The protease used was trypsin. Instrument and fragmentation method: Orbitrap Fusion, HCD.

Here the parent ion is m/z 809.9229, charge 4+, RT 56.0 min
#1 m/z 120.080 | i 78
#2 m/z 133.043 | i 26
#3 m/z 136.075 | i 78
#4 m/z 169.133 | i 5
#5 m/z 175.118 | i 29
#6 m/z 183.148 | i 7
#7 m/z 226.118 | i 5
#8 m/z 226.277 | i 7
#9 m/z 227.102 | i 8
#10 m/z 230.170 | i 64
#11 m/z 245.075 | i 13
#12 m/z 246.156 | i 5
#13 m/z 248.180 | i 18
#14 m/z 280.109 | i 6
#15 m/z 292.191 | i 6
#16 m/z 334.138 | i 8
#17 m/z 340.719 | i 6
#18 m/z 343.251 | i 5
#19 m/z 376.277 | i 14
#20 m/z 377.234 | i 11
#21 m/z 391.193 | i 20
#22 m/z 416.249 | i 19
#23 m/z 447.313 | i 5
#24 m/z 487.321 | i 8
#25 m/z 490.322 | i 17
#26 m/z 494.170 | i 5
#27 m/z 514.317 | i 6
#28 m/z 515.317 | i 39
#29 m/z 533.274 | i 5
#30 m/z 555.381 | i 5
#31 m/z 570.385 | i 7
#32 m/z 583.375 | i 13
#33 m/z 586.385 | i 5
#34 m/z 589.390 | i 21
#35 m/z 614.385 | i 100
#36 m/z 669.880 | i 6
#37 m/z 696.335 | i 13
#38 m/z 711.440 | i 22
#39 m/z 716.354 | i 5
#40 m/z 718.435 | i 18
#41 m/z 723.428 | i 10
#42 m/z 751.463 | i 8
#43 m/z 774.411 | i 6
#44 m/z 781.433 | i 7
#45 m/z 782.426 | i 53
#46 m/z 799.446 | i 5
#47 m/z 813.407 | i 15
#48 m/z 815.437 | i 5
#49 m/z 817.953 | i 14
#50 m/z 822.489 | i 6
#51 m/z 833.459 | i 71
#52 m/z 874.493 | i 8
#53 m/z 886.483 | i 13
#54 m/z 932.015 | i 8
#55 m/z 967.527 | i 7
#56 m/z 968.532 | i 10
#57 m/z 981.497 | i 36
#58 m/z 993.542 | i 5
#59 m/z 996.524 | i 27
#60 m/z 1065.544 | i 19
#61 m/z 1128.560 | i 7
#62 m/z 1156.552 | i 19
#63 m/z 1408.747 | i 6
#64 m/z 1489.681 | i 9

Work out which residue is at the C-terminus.
Arginine (R)

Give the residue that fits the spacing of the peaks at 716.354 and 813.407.
The gap is 97.053, which matches proline (P), residue mass 97.053.

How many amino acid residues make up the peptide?
24 residues in total.

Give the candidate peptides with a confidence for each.
[+229.1629]-FLVEDYC[+57.0215]FADLAPQK[+229.1629]PAPPLDTDR
Probability correct: 0.99
Lower-ranked matches: n/a

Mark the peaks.
175.12 is y1 +R, 391.19 is y3 +TD, 716.35 is y6 +PLD, 813.41 is y7 +P, 981.50 is y9 +PA, 669.88 is y10²⁺ +K[+229.1629], 817.95 is y13²⁺ +APQ, 874.49 is y14²⁺ +L, 932.02 is y15²⁺ +D, 967.53 is y16²⁺ +A, 377.23 is b1 +[+229.1629]-F, 490.32 is b2 +L, 589.39 is b3 +V, 718.44 is b4 +E, 833.46 is b5 +D, 996.52 is b6 +Y, 1156.55 is b7 +C[+57.0215], 1489.68 is b10 +FAD, 968.53 is a6, 1128.56 is a7, 226.12 is int. PQ, 245.08 is int. ED, 334.14 is int. FAD, 494.17 is int. C[+57.0215]FAD, 583.38 is int. PQK[+229.1629], 751.46 is int. PQK[+229.1629]PA, 120.08 is imm F, 133.04 is imm C(cam), 136.08 is imm Y, 230.17 is whole tag